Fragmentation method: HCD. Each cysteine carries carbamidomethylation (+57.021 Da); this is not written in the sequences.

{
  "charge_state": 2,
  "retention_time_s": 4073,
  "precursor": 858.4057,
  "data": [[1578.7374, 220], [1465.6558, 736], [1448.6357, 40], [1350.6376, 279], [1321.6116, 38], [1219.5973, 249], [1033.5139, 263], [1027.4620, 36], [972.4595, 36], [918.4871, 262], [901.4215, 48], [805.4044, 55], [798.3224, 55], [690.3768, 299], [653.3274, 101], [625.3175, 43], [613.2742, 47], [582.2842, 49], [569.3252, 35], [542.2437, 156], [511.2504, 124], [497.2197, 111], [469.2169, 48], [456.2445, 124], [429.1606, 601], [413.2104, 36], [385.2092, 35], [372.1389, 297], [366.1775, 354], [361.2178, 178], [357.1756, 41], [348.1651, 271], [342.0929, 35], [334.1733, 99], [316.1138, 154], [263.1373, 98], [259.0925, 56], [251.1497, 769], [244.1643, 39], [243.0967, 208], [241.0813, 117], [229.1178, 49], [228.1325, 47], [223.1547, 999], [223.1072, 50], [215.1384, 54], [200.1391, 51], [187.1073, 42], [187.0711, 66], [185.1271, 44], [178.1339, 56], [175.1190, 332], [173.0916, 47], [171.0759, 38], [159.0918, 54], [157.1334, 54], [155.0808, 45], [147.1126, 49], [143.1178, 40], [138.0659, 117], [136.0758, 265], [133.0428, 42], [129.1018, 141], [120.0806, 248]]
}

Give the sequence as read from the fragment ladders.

The precursor's neutral mass is 1714.797 Da, given m/z 858.4057 and charge 2+.

y-ion ladder, read starting at the C-terminus, from H2O plus a proton (19.018):
y1 175.1190: +156.1012 = R
y? 361.2178: +186.0988 = possibly W, or S + V
y? 690.3768: +329.1590 = a gap (residues unknown)
y? 805.4044: +115.0276 = D
y? 918.4871: +113.0827 = L/I
y? 1033.5139: +115.0268 = D
y? 1219.5973: +186.0834 = W
y? 1350.6376: +131.0403 = M
y? 1465.6558: +115.0182 = D
y? 1578.7374: +113.0816 = L/I
What remains between the final y ion and the whole peptide (MH+)? 137.07 = H

From a start of one proton (1.007), the b ions read from the N-terminal end:
b2 251.1497: +250.1424 = possibly H + L/I
b3 366.1775: +115.0278 = D
b4 497.2197: +131.0422 = M
b6 798.3224: +301.1027 = possibly D + W

What the steps support is HLDMWDLD<329.1590><186.0988>R; they leave the rest open. Mass does not tell L from I, so L stands for either.

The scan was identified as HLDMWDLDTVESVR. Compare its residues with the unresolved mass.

TVE accounts for the 329.1590 gap (calc. 329.159).
SV accounts for the 186.0988 gap (calc. 186.100).
Whole peptide: calculated 1714.798 Da, measured 1714.797.

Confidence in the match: almost certain, 99%
Marked peaks: 159.0918 immonium W; 175.1190 y_1; 187.1073 internal-SV; 223.1547 a_2; 229.1178 internal-LD; 251.1497 b_2; 348.1651 b_3-18; 361.2178 y_3; 366.1775 b_3; 497.2197 b_4; 690.3768 y_6; 798.3224 b_6; 805.4044 y_7; 918.4871 y_8; 1033.5139 y_9; 1219.5973 y_10; 1350.6376 y_11; 1448.6357 y_12-17; 1465.6558 y_12; 1578.7374 y_13